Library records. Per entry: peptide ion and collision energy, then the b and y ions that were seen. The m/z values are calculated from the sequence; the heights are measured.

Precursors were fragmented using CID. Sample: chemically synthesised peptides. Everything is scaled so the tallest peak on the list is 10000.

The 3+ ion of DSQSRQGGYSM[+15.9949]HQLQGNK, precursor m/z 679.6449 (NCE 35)
	pico 318.177 intens. 2726 [y3+]
	pico 412.722 intens. 2726 [y7++]
	pico 446.236 intens. 1818 [y4+]
	pico 529.756 intens. 1818 [y9++]
	pico 559.320 intens. 5453 [y5+]
	pico 574.258 intens. 1818 [b5+]
	pico 607.249 intens. 909 [b11++]
	pico 668.309 intens. 4544 [y12++]
	pico 687.378 intens. 2726 [y6+]
	pico 702.317 intens. 909 [b6+]
	pico 739.807 intens. 9088 [b13++]
	pico 796.350 intens. 6365 [b14++]
	pico 816.359 intens. 1818 [b8+]
	pico 824.437 intens. 4544 [y7+]
	pico 853.905 intens. 2726 [y15++]
	pico 860.379 intens. 10000 [b15++]
	pico 888.890 intens. 2726 [b16++]
	pico 917.934 intens. 909 [y16++]
	pico 945.911 intens. 10000 [b17++]
	pico 979.423 intens. 3635 [b9+]
	pico 1058.505 intens. 909 [y9+]
	pico 1066.455 intens. 1818 [b10+]
	pico 1213.490 intens. 1818 [b11+]

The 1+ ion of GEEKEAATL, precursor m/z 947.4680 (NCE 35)
	pico 316.114 intens. 500 [b3+]
	pico 444.209 intens. 800 [b4+]
	pico 573.251 intens. 1700 [b5+]
	pico 632.361 intens. 1200 [y6+]
	pico 644.289 intens. 2900 [b6+]
	pico 715.326 intens. 10000 [b7+]
	pico 761.404 intens. 1801 [y7+]
	pico 816.373 intens. 9600 [b8+]

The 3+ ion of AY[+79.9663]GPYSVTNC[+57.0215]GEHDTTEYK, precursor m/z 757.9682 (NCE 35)
	pico 310.176 intens. 600 [y2+]
	pico 315.074 intens. 1100 [b2+]
	pico 372.096 intens. 500 [b3+]
	pico 439.219 intens. 200 [y3+]
	pico 447.204 intens. 200 [y7++]
	pico 469.148 intens. 200 [b4+]
	pico 511.725 intens. 200 [y8++]
	pico 540.266 intens. 500 [y4+]
	pico 620.251 intens. 600 [y10++]
	pico 632.212 intens. 900 [b5+]
	pico 641.314 intens. 600 [y5+]
	pico 677.272 intens. 1200 [y11++]
	pico 719.244 intens. 900 [b6+]
	pico 727.796 intens. 2600 [y12++]
	pico 777.330 intens. 1700 [y13++]
	pico 816.295 intens. 200 [b14++]
	pico 818.312 intens. 400 [b7+]
	pico 820.846 intens. 4099 [y14++]
	pico 893.400 intens. 500 [y7+]
	pico 902.378 intens. 600 [y15++]
	pico 917.343 intens. 100 [b16++]
	pico 919.360 intens. 200 [b8+]
	pico 950.905 intens. 3101 [y16++]
	pico 979.415 intens. 10000 [y17++]
	pico 981.864 intens. 500 [b17++]
	pico 1033.403 intens. 300 [b9+]
	pico 1063.396 intens. 200 [b18++]
	pico 1079.464 intens. 300 [y9+]
	pico 1100.930 intens. 400 [y18++]
	pico 1239.495 intens. 200 [y10+]
	pico 1353.538 intens. 100 [y11+]

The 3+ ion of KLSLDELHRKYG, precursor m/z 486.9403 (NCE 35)
	pico 239.103 intens. 200 [y2+]
	pico 242.186 intens. 200 [b2+]
	pico 330.682 intens. 400 [y5++]
	pico 367.198 intens. 200 [y3+]
	pico 387.224 intens. 2500 [y6++]
	pico 400.232 intens. 100 [b7++]
	pico 451.746 intens. 2000 [y7++]
	pico 468.761 intens. 800 [b8++]
	pico 509.259 intens. 300 [y8++]
	pico 523.299 intens. 300 [y4+]
	pico 546.812 intens. 400 [b9++]
	pico 557.329 intens. 600 [b5+]
	pico 565.801 intens. 300 [y9++]
	pico 609.317 intens. 8599 [y10++]
	pico 610.859 intens. 900 [b10++]
	pico 660.358 intens. 400 [y5+]
	pico 665.859 intens. 10000 [y11++]
	pico 686.372 intens. 500 [b6+]

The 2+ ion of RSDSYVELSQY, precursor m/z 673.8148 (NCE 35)
	pico 310.140 intens. 1400 [y2+]
	pico 354.669 intens. 200 [b6++]
	pico 359.167 intens. 100 [b3+]
	pico 397.172 intens. 3301 [y3+]
	pico 419.190 intens. 900 [b7++]
	pico 446.199 intens. 200 [b4+]
	pico 475.733 intens. 4299 [b8++]
	pico 510.256 intens. 5898 [y4+]
	pico 519.249 intens. 4600 [b9++]
	pico 583.278 intens. 2700 [b10++]
	pico 609.263 intens. 1300 [b5+]
	pico 639.298 intens. 3000 [y5+]
	pico 708.331 intens. 5498 [b6+]
	pico 738.367 intens. 800 [y6+]
	pico 837.374 intens. 6201 [b7+]
	pico 901.430 intens. 200 [y7+]
	pico 950.458 intens. 10000 [b8+]
	pico 1037.490 intens. 3401 [b9+]
	pico 1165.548 intens. 1200 [b10+]

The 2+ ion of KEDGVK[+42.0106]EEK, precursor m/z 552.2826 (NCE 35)
	pico 215.600 intens. 200 [b4++]
	pico 258.145 intens. 1000 [b2+]
	pico 276.155 intens. 600 [y2+]
	pico 337.690 intens. 900 [y5++]
	pico 373.172 intens. 1600 [b3+]
	pico 414.709 intens. 400 [b7++]
	pico 423.714 intens. 200 [y7++]
	pico 430.193 intens. 300 [b4+]
	pico 488.235 intens. 5498 [y8++]
	pico 529.262 intens. 500 [b5+]
	pico 575.304 intens. 200 [y4+]
	pico 699.367 intens. 300 [b6+]
	pico 731.393 intens. 4099 [y6+]
	pico 828.410 intens. 700 [b7+]
	pico 846.420 intens. 10000 [y7+]
	pico 957.452 intens. 1500 [b8+]
	pico 975.463 intens. 300 [y8+]

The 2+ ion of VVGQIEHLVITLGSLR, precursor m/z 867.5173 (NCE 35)
	pico 375.235 intens. 300 [y3+]
	pico 384.224 intens. 500 [b4+]
	pico 432.257 intens. 1600 [y4+]
	pico 497.308 intens. 400 [b5+]
	pico 545.341 intens. 1300 [y5+]
	pico 554.846 intens. 600 [y10++]
	pico 619.367 intens. 300 [y11++]
	pico 626.351 intens. 400 [b6+]
	pico 646.388 intens. 5200 [y6+]
	pico 675.909 intens. 700 [y12++]
	pico 739.938 intens. 500 [y13++]
	pico 759.472 intens. 7202 [y7+]
	pico 763.410 intens. 2900 [b7+]
	pico 768.449 intens. 8701 [y14++]
	pico 817.983 intens. 1700 [y15++]
	pico 858.541 intens. 10000 [y8+]
	pico 876.494 intens. 2800 [b8+]
	pico 971.625 intens. 5898 [y9+]
	pico 975.562 intens. 4199 [b9+]
	pico 1088.646 intens. 3701 [b10+]
	pico 1108.684 intens. 8301 [y10+]
	pico 1189.694 intens. 600 [b11+]
	pico 1237.726 intens. 8701 [y11+]
	pico 1302.778 intens. 800 [b12+]
	pico 1350.810 intens. 3101 [y12+]
	pico 1359.799 intens. 500 [b13+]
	pico 1446.832 intens. 200 [b14+]
	pico 1535.890 intens. 800 [y14+]
	pico 1559.916 intens. 200 [b15+]

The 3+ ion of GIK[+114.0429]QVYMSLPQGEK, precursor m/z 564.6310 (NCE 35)
	pico 171.113 intens. 100 [b2+]
	pico 276.155 intens. 100 [y2+]
	pico 279.648 intens. 900 [y5++]
	pico 320.692 intens. 100 [b5++]
	pico 333.177 intens. 500 [y3+]
	pico 336.190 intens. 300 [y6++]
	pico 379.706 intens. 1000 [y7++]
	pico 402.224 intens. 1500 [b6++]
	pico 413.251 intens. 1000 [b3+]
	pico 445.226 intens. 1600 [y8++]
	pico 461.235 intens. 300 [y4+]
	pico 467.744 intens. 2000 [b7++]
	pico 511.260 intens. 1600 [b8++]
	pico 526.758 intens. 1700 [y9++]
	pico 541.309 intens. 1100 [b4+]
	pico 558.288 intens. 10000 [y5+]
	pico 576.292 intens. 200 [y10++]
	pico 616.329 intens. 400 [b10++]
	pico 640.378 intens. 1899 [b5+]
	pico 671.372 intens. 1400 [y6+]
	pico 680.358 intens. 500 [b11++]
	pico 708.869 intens. 300 [b12++]
	pico 758.404 intens. 3799 [y7+]
	pico 761.390 intens. 1801 [y12++]
	pico 773.390 intens. 600 [b13++]
	pico 803.441 intens. 1200 [b6+]
	pico 817.932 intens. 200 [y13++]
	pico 889.445 intens. 1801 [y8+]
	pico 934.482 intens. 500 [b7+]
	pico 1021.514 intens. 300 [b8+]
	pico 1052.508 intens. 200 [y9+]
	pico 1134.598 intens. 300 [b9+]

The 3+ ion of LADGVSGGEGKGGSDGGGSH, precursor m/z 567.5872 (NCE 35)
	pico 185.128 intens. 600 [b2+]
	pico 300.155 intens. 600 [b3+]
	pico 308.620 intens. 100 [y7++]
	pico 357.177 intens. 400 [b4+]
	pico 414.173 intens. 800 [y5+]
	pico 429.689 intens. 400 [y10++]
	pico 456.245 intens. 1801 [b5+]
	pico 458.199 intens. 1000 [y11++]
	pico 514.754 intens. 300 [b12++]
	pico 522.721 intens. 300 [y12++]
	pico 529.200 intens. 600 [y6+]
	pico 543.277 intens. 1000 [b6+]
	pico 551.231 intens. 1000 [y13++]
	pico 579.742 intens. 3899 [y14++]
	pico 586.781 intens. 100 [b14++]
	pico 600.299 intens. 200 [b7+]
	pico 616.232 intens. 300 [y7+]
	pico 623.258 intens. 10000 [y15++]
	pico 644.294 intens. 500 [b15++]
	pico 673.254 intens. 900 [y8+]
	pico 701.316 intens. 2100 [b17++]
	pico 730.275 intens. 600 [y9+]
	pico 758.817 intens. 9199 [y18++]
	pico 773.342 intens. 100 [b19++]
	pico 786.363 intens. 300 [b9+]
	pico 794.335 intens. 1600 [y19++]

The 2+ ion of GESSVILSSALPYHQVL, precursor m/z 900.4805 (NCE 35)
	pico 460.204 intens. 100 [b5+]
	pico 496.288 intens. 300 [y4+]
	pico 573.288 intens. 200 [b6+]
	pico 659.351 intens. 100 [y5+]
	pico 686.372 intens. 300 [b7+]
	pico 720.417 intens. 100 [y13++]
	pico 721.370 intens. 200 [b14++]
	pico 756.404 intens. 10000 [y6+]
	pico 763.932 intens. 100 [y14++]
	pico 773.404 intens. 300 [b8+]
	pico 785.399 intens. 200 [b15++]
	pico 807.448 intens. 100 [y15++]
	pico 834.933 intens. 2000 [b16++]
	pico 860.436 intens. 300 [b9+]
	pico 869.488 intens. 1700 [y7+]
	pico 871.970 intens. 200 [y16++]
	pico 931.473 intens. 600 [b10+]
	pico 940.525 intens. 500 [y8+]
	pico 1027.557 intens. 2400 [y9+]
	pico 1044.557 intens. 2800 [b11+]
	pico 1114.589 intens. 1000 [y10+]
	pico 1141.610 intens. 100 [b12+]
	pico 1227.673 intens. 500 [y11+]
	pico 1340.757 intens. 300 [y12+]

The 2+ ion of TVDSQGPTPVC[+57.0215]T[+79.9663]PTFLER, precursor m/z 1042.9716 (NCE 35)
	pico 316.150 intens. 500 [b3+]
	pico 403.182 intens. 100 [b4+]
	pico 417.246 intens. 2000 [y3+]
	pico 531.241 intens. 800 [b5+]
	pico 564.314 intens. 1200 [y4+]
	pico 588.262 intens. 600 [b6+]
	pico 601.767 intens. 400 [y9++]
	pico 650.294 intens. 2100 [y10++]
	pico 665.362 intens. 400 [y5+]
	pico 685.315 intens. 400 [b7+]
	pico 749.344 intens. 600 [y12++]
	pico 762.414 intens. 6099 [y6+]
	pico 777.855 intens. 2700 [y13++]
	pico 786.363 intens. 1700 [b8+]
	pico 841.884 intens. 1200 [y14++]
	pico 883.416 intens. 600 [b9+]
	pico 885.400 intens. 1899 [y15++]
	pico 942.914 intens. 2300 [y16++]
	pico 943.428 intens. 900 [y7+]
	pico 982.484 intens. 2200 [b10+]
	pico 992.448 intens. 900 [y17++]
	pico 1103.459 intens. 2900 [y8+]
	pico 1142.515 intens. 900 [b11+]
	pico 1202.528 intens. 600 [y9+]
	pico 1299.580 intens. 10000 [y10+]
	pico 1323.529 intens. 200 [b12+]
	pico 1400.628 intens. 600 [y11+]
	pico 1420.581 intens. 100 [b13+]
	pico 1497.681 intens. 2800 [y12+]
	pico 1521.629 intens. 100 [b14+]
	pico 1554.702 intens. 5000 [y13+]
	pico 1668.698 intens. 700 [b15+]
	pico 1781.782 intens. 300 [b16+]
	pico 1910.824 intens. 700 [b17+]

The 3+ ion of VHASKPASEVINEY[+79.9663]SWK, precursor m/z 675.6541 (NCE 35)
	pico 237.135 intens. 2000 [b2+]
	pico 262.153 intens. 100 [b5++]
	pico 308.172 intens. 400 [b3+]
	pico 332.131 intens. 200 [y4++]
	pico 333.192 intens. 200 [y2+]
	pico 346.198 intens. 100 [b7++]
	pico 389.714 intens. 300 [b8++]
	pico 395.204 intens. 200 [b4+]
	pico 420.224 intens. 300 [y3+]
	pico 453.673 intens. 300 [y6++]
	pico 454.235 intens. 700 [b9++]
	pico 503.769 intens. 2100 [b10++]
	pico 510.215 intens. 800 [y7++]
	pico 523.299 intens. 300 [b5+]
	pico 559.750 intens. 300 [y8++]
	pico 560.311 intens. 1700 [b11++]
	pico 617.333 intens. 800 [b12++]
	pico 620.352 intens. 200 [b6+]
	pico 624.271 intens. 200 [y9++]
	pico 663.254 intens. 2200 [y4+]
	pico 681.854 intens. 100 [b13++]
	pico 691.389 intens. 200 [b7+]
	pico 751.832 intens. 400 [y12++]
	pico 778.421 intens. 200 [b8+]
	pico 792.296 intens. 1000 [y5+]
	pico 803.369 intens. 400 [b14++]
	pico 815.879 intens. 200 [y13++]
	pico 846.885 intens. 500 [b15++]
	pico 859.395 intens. 1500 [y14++]
	pico 894.914 intens. 10000 [y15++]
	pico 906.339 intens. 3601 [y6+]
	pico 907.463 intens. 1000 [b9+]
	pico 939.925 intens. 400 [b16++]
	pico 963.443 intens. 300 [y16++]
	pico 1006.532 intens. 600 [b10+]
	pico 1019.423 intens. 2000 [y7+]
	pico 1118.492 intens. 500 [y8+]
	pico 1119.616 intens. 500 [b11+]
	pico 1334.566 intens. 100 [y10+]
	pico 1502.656 intens. 200 [y12+]